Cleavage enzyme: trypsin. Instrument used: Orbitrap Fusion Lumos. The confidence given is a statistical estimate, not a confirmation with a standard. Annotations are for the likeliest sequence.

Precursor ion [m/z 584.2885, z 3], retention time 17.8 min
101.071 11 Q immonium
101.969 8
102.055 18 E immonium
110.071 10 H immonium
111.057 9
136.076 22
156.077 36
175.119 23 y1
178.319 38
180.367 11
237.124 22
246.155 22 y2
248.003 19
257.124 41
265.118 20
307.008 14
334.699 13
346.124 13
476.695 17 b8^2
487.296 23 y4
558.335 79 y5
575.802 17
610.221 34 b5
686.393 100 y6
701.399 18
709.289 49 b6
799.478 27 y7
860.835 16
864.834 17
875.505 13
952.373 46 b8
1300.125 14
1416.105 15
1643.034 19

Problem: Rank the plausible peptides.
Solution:
* NHQDDVNELQAQIAR - 0.99

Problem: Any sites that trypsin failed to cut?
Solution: No.

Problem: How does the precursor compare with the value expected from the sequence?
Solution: m/z calculated: 584.2871. Resulting error: +2.4 ppm.